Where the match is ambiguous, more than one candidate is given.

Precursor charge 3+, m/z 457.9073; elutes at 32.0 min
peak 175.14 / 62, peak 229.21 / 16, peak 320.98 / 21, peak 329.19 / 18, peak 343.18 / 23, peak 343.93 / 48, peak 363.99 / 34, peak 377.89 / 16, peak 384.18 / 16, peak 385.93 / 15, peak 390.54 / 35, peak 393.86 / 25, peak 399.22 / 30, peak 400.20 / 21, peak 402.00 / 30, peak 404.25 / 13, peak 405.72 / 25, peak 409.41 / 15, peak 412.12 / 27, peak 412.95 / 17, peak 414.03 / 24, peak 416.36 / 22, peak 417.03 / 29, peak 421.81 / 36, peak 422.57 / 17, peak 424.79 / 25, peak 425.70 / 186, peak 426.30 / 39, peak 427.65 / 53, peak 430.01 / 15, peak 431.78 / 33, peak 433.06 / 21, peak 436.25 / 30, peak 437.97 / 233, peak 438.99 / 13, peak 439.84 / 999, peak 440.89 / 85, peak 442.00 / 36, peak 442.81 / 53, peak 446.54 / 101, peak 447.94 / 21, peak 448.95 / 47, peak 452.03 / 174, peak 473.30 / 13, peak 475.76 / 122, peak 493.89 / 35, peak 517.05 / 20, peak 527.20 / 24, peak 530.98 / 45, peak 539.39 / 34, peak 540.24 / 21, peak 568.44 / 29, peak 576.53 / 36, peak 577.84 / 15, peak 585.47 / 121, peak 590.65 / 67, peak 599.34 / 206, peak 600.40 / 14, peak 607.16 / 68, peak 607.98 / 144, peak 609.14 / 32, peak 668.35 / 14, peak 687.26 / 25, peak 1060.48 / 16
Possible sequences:
- [TMT6plex]-ARVEC[Carbamidomethyl]QSHR [high, 98%]
PTMs: a TMT 6/10/11-plex tag on the N-terminus and carbamidomethylation on C5
Elemental formula: C52[13C]4H95N20[15N]O17S
Explained intensity: 16%
Cleavages seen: 5 of 8
Peak labels: 175.14 = y(1); 343.18 = b(4)++; 399.22 = y(3); 452.03 = parent-H2O+++; 527.20 = y(4); 530.98 = b(7)++; 539.39 = b(3)-NH3; 599.34 = b(8)++; 687.26 = y(5)

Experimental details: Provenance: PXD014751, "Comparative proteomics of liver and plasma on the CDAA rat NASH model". Sample: Rattus norvegicus. Experimental condition: strain: Han Wistar (RjHan:WI); time: 12 weeks on diet; diet: CDAA and CSAA animals mixed in one TMT plex. For digestion, trypsin was used. MS2 spectra: CID, acquired on Orbitrap Fusion Lumos. The fragment scans are low resolution (about ±0.5 m/z).